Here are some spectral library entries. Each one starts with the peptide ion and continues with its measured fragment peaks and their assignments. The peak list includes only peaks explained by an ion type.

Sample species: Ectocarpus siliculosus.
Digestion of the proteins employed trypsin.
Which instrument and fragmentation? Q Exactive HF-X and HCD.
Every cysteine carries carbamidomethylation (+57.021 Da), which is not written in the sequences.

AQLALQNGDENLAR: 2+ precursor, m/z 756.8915
175.119[41] <y1>
183.077[18] <b2-NH3>
200.103[100] <b2>
246.156[17] <y2>
313.188[70] <b3>
384.225[30] <b4>
774.376[22] <y7>
888.418[41] <y8>
999.450[19] <y9-NH3>
1016.477[39] <y9>
1129.562[38] <y10>
1200.596[36] <y11>
1313.683[19] <y12>
Estimated confidence: very high, 99%

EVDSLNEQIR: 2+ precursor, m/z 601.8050
86.097[46] <L/I immonium>
175.119[29] <y1>
201.124[100] <a2>
211.108[18] <b2-H2O>
229.118[13] <b2>
288.204[7] <y2>
326.135[10] <b3-H2O>
413.167[13] <b4-H2O>
416.261[9] <y3>
545.305[14] <y4>
659.348[41] <y5>
772.432[14] <y6>
859.467[17] <y7>
974.490[38] <y8>
Estimated confidence: very high, 99%

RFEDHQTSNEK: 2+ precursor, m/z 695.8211
129.103[22] <y1-H2O>
130.086[11] <y1-NH3>
147.113[24] <y1>
258.146[15] <y2-H2O>
276.156[20] <y2>
390.198[17] <y3>
407.187[12] <b6++>
433.220[8] <b3>
457.709[10] <b7++>
477.230[25] <y4>
492.221[10] <b8-H2O++>
531.219[8] <b4-NH3>
548.247[82] <b4>
558.252[15] <b9++>
578.281[27] <y5>
622.768[48] <b10++>
685.307[30] <b5>
686.816[48] <p-H2O++>
687.312[100] <p-NH3++>
813.364[27] <b6>
843.395[30] <y7>
886.417[8] <a7>
914.411[11] <b7>
1115.486[11] <b9>
1244.521[12] <b10>
Estimated confidence: very high, 99%

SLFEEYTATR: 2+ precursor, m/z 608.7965
84.045[3] <E-H2O immonium>
86.097[35] <L/I immonium>
102.056[5] <E immonium>
120.081[75] <F immonium>
136.076[12] <Y immonium>
173.129[100] <a2>
175.120[11] <y1>
201.124[45] <b2>
249.124[25] <int. FE-CO>
276.167[5] <y2>
277.119[24] <int. FE>
347.204[8] <y3>
348.193[7] <b3>
406.159[7] <int. FEE>
448.252[18] <y4>
611.315[27] <y5>
722.347[3] <y6-H2O>
740.358[40] <y6>
851.392[6] <y7-H2O>
869.401[36] <y7>
1016.469[39] <y8>
Estimated confidence: very high, 99%

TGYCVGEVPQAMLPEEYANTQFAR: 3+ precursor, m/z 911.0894
199.108[9] <int. PE-CO>
226.119[22] <int. PQ>
227.102[15] <int. PE>
297.156[20] <int. PQA>
356.146[14] <int. PEE>
428.194[8] <int. PQAM>
541.282[8] <int. PQAML>
581.236[7] <b5>
622.330[5] <y5>
654.305[5] <y11-H2O++>
654.805[5] <y11-NH3++>
663.308[20] <y11++>
736.373[15] <y6>
767.299[13] <b7>
807.411[18] <y7>
848.353[8] <b8-H2O>
866.370[35] <b8>
933.446[7] <y16++>
970.475[19] <y8>
1091.471[6] <b10>
1099.518[17] <y9>
1162.513[17] <b11>
1228.562[8] <y10>
1293.573[8] <b12>
1307.604[5] <y11-H2O>
1325.613[100] <y11>
1438.708[9] <y12>
Estimated confidence: very high, 99%